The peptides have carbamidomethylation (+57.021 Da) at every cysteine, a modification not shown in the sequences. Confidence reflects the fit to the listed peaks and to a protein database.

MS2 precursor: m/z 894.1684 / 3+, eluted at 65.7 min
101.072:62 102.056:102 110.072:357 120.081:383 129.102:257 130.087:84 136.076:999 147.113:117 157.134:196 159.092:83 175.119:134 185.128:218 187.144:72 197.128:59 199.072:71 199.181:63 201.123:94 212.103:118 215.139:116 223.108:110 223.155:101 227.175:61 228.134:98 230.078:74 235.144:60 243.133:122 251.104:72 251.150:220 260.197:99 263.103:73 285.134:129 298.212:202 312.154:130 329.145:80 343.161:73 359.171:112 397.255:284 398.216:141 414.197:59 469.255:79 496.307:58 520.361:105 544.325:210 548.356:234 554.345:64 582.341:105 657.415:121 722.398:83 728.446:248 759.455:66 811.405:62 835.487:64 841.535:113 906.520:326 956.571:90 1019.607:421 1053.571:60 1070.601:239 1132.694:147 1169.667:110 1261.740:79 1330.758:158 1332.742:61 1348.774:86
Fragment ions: 147.113 -> y1, 260.197 -> y2, 397.255 -> y3, 544.325 -> y4, 657.415 -> y5, 728.446 -> y6, 841.535 -> y7, 956.571 -> y8, 1070.601 -> y9, 1169.667 -> y10, 1332.742 -> y11, 185.128 -> b2, 298.212 -> b3, 548.356 -> b5, 759.455 -> b7, 906.520 -> b8, 1019.607 -> b9, 1132.694 -> b10, 1261.740 -> b11, 1348.774 -> b12, 129.102 -> y1-H2O, 130.087 -> y1-NH3, 1053.571 -> y9-NH3, 1330.758 -> b12-H2O, 157.134 -> a2, 520.361 -> a5, 199.181 -> internal-II-CO, 212.103 -> internal-PN, 215.139 -> internal-LE-CO, 223.108 -> internal-SY-CO, 223.155 -> internal-IH-CO, 227.175 -> internal-II, 230.078 -> internal-ND, 243.133 -> internal-LE, 251.104 -> internal-SY, 251.150 -> internal-IH, 285.134 -> internal-FH, 329.145 -> internal-VND, 343.161 -> internal-NDI, 359.171 -> internal-PNF, 398.216 -> internal-LFH, 414.197 -> internal-NDIA, 469.255 -> internal-ALFH, 102.056 -> immonium E, 110.072 -> immonium H, 120.081 -> immonium F, 136.076 -> immonium Y
Best match: AIIIHPNFILESYVNDIALFHLK
Certainty: 99%
Chemical formula: C129H198N30O32 | Explained intensity: 85% | From protein: Transmembrane protease serine 12 (TMPRSS12, Q86WS5) | Neutral mass: 2679.483 Da

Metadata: Sample: Homo sapiens. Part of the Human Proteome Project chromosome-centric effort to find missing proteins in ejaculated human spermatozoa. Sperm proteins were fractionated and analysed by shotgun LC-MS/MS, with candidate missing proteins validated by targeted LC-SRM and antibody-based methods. Experimental condition: material: ejaculated spermatozoa. Proteins were proteolysed with trypsin. The technique used to fragment the peptides was HCD.